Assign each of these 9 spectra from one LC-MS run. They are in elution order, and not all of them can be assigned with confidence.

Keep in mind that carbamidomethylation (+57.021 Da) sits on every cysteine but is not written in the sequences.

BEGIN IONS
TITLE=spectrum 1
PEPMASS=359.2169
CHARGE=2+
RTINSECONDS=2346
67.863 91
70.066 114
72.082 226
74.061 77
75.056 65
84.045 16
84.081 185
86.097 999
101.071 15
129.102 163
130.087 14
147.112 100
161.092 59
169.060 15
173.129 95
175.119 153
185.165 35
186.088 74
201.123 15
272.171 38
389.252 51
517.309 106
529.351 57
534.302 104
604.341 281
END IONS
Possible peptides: {"LSAGTIR": "fair, 65%", "none of these": "speculative, 35%"}
Explained peaks: T immonium at 74.061; L/I immonium at 86.097; a2 at 173.129; y1 at 175.119; b2 at 201.123; y3 at 389.252; y5 at 517.309; y6 at 604.341

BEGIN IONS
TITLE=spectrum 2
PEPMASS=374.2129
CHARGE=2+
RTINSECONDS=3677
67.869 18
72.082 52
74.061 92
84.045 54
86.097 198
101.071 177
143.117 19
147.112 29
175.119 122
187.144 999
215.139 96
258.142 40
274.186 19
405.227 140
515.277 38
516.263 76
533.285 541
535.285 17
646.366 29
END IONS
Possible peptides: {"TLMAVGR": "speculative, 30%", "TIMAVGR": "speculative, 30%", "LTGMAVR": "speculative, 10%", "none of these": "speculative, 30%"}
Explained peaks, taking the likeliest candidate: V immonium at 72.082; a1 at 74.061; L/I immonium at 86.097; y1 at 175.119; a2 at 187.144; b2 at 215.139; y5-NH3 at 516.263; y5 at 533.285; y6 at 646.366

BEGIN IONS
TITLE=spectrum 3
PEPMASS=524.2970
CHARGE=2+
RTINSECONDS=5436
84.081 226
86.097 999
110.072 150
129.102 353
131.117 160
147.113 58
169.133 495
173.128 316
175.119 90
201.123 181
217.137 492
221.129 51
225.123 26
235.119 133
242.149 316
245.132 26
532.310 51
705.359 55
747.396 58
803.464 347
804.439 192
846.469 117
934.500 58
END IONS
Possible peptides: {"LMGTLSAQVK": "good, 85%", "none of these": "speculative, 15%"}
Explained peaks: K-NH3 immonium at 84.081; L/I immonium at 86.097; y1-H2O at 129.102; y1 at 147.113; int. LS-CO at 173.128; int. LS at 201.123; a2 at 217.137; b2 at 245.132; y5 at 532.310; y8 at 803.464; y9 at 934.500

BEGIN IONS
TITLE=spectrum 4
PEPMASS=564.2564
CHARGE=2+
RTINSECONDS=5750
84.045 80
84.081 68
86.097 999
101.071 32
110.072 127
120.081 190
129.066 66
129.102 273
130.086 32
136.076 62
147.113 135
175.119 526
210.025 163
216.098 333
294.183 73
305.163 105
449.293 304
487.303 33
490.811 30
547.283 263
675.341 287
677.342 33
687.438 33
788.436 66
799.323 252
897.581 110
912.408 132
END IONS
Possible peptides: no peptide assigned

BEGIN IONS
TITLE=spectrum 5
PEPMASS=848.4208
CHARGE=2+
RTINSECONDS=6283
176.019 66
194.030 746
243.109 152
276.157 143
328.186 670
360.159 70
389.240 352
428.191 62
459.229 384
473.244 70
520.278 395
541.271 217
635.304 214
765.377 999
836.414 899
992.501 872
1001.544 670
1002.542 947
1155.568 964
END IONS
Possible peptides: {"ANQNLYGVAPYQETK": "good, 90%"}
Explained peaks: int. NQ at 243.109; b4 at 428.191; b5 at 541.271; y6 at 765.377; y7 at 836.414; y9 at 992.501; y10 at 1155.568

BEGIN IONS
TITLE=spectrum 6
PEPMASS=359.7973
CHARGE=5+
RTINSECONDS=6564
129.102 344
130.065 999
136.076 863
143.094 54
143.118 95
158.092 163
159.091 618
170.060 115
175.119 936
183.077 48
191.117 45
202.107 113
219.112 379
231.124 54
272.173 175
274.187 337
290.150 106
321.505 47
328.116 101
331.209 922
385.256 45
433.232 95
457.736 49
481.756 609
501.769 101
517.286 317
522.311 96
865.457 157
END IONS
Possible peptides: {"AQGFKHPVHLYWGVR": "good, 90%"}
Explained peaks: Y immonium at 136.076; y1-NH3 at 158.092; W immonium at 159.091; y1 at 175.119; b2-NH3 at 183.077; y2 at 274.187; y3 at 331.209; b8^2 at 433.232; b9^2 at 501.769; y4 at 517.286; b8 at 865.457

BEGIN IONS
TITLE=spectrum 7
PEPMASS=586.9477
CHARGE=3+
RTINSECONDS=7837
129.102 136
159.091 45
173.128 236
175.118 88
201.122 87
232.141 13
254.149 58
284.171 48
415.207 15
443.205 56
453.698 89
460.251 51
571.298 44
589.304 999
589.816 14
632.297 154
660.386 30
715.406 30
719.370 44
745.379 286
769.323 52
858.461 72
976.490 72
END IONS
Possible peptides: no peptide assigned

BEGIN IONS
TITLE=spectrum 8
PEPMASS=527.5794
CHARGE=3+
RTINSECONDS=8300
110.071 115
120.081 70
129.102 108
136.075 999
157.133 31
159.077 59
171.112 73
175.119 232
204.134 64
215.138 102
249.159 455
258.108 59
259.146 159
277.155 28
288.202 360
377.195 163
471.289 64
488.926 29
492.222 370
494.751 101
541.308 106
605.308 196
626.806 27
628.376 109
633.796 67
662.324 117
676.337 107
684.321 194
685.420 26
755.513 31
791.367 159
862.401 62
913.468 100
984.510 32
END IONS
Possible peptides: {"TDSTNLSADALDMAR": "firm, 98%"}
Explained peaks: y1 at 175.119; int. ADA at 258.108; y3 at 377.195; y4 at 492.222; y5 at 605.308; y6 at 676.337; y7 at 791.367; y8 at 862.401

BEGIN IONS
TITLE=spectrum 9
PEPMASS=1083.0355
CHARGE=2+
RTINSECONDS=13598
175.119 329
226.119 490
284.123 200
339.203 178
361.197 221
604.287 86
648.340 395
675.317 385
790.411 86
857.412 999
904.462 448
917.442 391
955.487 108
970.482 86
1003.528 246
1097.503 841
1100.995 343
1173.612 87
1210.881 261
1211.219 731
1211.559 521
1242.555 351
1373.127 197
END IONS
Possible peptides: not identified

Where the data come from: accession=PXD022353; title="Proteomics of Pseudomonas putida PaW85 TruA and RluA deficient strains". The sample comes from Pseudomonas putida KT2440. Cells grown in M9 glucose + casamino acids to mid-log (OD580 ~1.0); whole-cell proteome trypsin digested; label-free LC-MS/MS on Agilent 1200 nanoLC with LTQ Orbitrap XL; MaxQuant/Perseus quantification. Sample details: strain: PaW85 (KT2440 isogenic); material: whole cells; genotype: rluA deletion; medium: M9 glucose + casamino acids; time: mid-log phase. The digesting enzyme was trypsin. Recorded on LTQ Orbitrap XL.